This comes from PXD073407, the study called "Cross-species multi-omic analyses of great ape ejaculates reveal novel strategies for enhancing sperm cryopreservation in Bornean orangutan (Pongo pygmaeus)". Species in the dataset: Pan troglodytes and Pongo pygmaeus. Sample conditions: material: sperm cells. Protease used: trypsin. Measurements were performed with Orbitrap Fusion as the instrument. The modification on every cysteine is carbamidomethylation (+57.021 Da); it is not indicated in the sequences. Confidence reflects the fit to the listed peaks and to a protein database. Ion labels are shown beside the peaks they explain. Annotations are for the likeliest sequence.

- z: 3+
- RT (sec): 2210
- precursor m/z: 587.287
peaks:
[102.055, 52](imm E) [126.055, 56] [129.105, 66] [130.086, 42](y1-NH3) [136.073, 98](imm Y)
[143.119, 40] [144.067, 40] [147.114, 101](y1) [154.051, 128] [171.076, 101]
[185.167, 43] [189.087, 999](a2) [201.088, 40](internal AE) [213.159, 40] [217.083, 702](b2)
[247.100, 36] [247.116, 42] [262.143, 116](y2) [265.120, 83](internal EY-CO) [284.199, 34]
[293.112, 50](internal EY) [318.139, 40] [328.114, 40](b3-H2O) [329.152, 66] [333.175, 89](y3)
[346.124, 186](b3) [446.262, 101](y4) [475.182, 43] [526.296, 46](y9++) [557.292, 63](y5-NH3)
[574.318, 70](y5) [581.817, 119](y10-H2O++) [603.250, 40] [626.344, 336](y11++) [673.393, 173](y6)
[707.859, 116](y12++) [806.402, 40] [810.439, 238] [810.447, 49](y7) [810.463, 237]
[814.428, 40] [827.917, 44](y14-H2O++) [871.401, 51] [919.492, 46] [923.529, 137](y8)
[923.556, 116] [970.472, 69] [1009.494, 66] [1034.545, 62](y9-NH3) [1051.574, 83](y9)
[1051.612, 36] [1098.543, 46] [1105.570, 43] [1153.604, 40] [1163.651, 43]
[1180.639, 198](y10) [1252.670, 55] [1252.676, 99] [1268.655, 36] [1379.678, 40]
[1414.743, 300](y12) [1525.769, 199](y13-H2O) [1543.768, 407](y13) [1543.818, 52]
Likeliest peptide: SEEYAEQLHVQLADK - near certain, 99%
Mods: none; Formula: C76H118N20O28; Calculated monoisotopic mass: 1758.8424 Da; Share of listed intensity explained: 70%; Residues whose order the peaks leave open: S1-E2